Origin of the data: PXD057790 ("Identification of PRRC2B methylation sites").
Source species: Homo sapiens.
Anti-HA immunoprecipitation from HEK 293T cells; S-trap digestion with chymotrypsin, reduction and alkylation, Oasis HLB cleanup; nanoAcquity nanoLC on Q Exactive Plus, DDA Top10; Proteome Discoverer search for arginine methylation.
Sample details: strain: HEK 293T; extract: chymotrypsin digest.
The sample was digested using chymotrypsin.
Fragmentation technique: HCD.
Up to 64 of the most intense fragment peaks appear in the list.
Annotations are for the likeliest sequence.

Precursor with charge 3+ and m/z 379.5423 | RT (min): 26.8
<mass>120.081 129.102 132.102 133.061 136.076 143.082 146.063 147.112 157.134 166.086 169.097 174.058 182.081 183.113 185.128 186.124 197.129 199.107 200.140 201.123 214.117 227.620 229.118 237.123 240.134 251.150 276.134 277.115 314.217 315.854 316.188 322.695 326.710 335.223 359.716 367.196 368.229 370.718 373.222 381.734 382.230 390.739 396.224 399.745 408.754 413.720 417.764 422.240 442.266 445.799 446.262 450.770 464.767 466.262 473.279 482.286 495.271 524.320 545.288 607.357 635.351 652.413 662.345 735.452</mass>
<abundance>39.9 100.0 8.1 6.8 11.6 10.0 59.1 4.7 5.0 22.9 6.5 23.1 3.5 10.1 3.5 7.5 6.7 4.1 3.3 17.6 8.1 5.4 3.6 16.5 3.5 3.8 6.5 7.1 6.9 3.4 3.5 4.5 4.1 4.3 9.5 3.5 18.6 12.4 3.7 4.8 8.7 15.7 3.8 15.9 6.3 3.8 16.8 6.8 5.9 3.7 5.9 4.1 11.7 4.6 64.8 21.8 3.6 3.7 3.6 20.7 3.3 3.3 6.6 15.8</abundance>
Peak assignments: 166.09 (y1 +F); 422.24 (y3 +KQ); 607.36 (y5 +GK); 735.45 (y6 +K); 368.23 (y6^2); 417.76 (y7^2 +V); 482.29 (y8^2 +E); 174.06 (b1 +(ac)-M); 276.13 (y2-18); 277.12 (y2-17); 359.72 (y6-17^2); 473.28 (y8-18^2); 146.06 (a1); 186.12 (internal-KG); 201.12 (internal-EV-28); 229.12 (internal-EV); 314.22 (internal-KGK); 120.08 (Imm-F)
Proposed peptides:
* (ac)-MEVKGKKQF	99%
Mods: acetylation on the N-terminus | Theoretical neutral mass: 1135.6060 Da | Error: -0.8 ppm | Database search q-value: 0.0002 | Species: Homo sapiens | Observed mass: 1135.605 Da | Order not shown by the fragments: G5-K6, K7-Q8